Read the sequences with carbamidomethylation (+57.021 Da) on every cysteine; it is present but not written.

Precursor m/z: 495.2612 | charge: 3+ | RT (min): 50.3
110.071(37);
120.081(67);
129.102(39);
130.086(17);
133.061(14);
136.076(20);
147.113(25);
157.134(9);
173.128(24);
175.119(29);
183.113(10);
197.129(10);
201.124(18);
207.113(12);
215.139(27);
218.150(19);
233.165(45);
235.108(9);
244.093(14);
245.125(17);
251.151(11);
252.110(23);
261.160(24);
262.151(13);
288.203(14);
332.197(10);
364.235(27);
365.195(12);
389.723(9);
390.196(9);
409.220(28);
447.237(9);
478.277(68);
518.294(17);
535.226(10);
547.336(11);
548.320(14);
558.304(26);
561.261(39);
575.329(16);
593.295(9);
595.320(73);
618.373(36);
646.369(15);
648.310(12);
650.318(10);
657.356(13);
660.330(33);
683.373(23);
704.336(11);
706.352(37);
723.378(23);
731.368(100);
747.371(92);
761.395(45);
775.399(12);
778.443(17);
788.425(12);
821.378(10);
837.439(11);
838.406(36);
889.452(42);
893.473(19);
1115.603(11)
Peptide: ILHNPADQVSFSR
Certainty: near certain
Precursor error: +2.6 ppm; Share of listed intensity explained: 43%; Bond coverage: 9 of 12; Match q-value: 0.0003; Observed mass: 1482.762 Da
Explained peaks:
175.119 → y1
262.151 → y2
409.220 → y3
595.320 → y5
723.378 → y6
838.406 → y7
364.235 → b3
478.277 → b4
575.329 → b5
646.369 → b6
761.395 → b7
889.452 → b8
245.125 → y2-NH3
706.352 → y6-NH3
821.378 → y7-NH3
558.304 → b5-NH3
547.336 → a5
618.373 → a6
365.195 → int LHN
110.071 → immonium H
120.081 → immonium F

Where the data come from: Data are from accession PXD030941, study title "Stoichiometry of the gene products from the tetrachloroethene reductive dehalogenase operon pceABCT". Protease used: trypsin. The mass spectrometer was Orbitrap Exploris 480.